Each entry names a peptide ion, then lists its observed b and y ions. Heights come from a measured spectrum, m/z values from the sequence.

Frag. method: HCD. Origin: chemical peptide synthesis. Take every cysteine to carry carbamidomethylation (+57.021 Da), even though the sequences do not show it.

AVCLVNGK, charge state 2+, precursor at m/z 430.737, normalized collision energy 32
147.113=6.0% <y1>
171.113=35.0% <b2>
204.134=23.0% <y2>
318.177=77.0% <y3>
331.143=14.0% <b3>
345.684=17.0% <y6++>
395.218=2.0% <y7++>
417.246=64.0% <y4>
444.228=2.0% <b4>
530.330=44.0% <y5>
690.360=100.0% <y6>
789.429=2.0% <y7>

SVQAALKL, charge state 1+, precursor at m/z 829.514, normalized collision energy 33
187.108=15.0% <b2>
260.197=34.0% <y2>
315.166=60.0% <b3>
373.281=22.0% <y3>
386.203=86.0% <b4>
444.318=20.0% <y4>
457.241=100.0% <b5>
515.355=14.0% <y5>
570.325=24.0% <b6>
643.414=13.0% <y6>

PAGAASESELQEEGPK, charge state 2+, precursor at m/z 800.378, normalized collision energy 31
147.113=6.0% <y1>
169.097=52.0% <b2>
226.119=87.0% <b3>
244.166=20.0% <y2>
297.156=88.0% <b4>
301.187=52.0% <y3>
368.193=46.0% <b5>
430.230=31.0% <y4>
455.225=12.0% <b6>
559.272=31.0% <y5>
584.267=8.0% <b7>
616.786=1.0% <y11++>
652.304=2.0% <y12++>
671.299=4.0% <b8>
687.331=27.0% <y6>
716.334=4.0% <y14++>
751.852=2.0% <y15++>
913.426=4.0% <b10>
929.457=23.0% <y8>
1016.490=72.0% <y9>
1041.485=3.0% <b11>
1145.532=42.0% <y10>
1170.527=3.0% <b12>
1232.564=100.0% <y11>
1299.570=3.0% <b13>
1303.601=69.0% <y12>
1356.591=3.0% <b14>
1374.638=14.0% <y13>
1431.660=54.0% <y14>
1502.697=25.0% <y15>

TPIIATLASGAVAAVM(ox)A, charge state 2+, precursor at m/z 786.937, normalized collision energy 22
237.090=100.0% <y2>
312.192=3.0% <b3>
336.159=42.0% <y3>
407.196=22.0% <y4>
425.276=5.0% <b4>
478.233=21.0% <y5>
496.313=9.0% <b5>
577.301=6.0% <y6>
597.361=6.0% <b6>
710.445=7.0% <b7>
781.482=10.0% <b8>
792.392=4.0% <y9>
863.429=7.0% <y10>
868.514=4.0% <b9>
976.513=5.0% <y11>
996.572=21.0% <b11>
1095.641=21.0% <b12>
1166.678=19.0% <b13>
1237.715=17.0% <b14>
1336.783=11.0% <b15>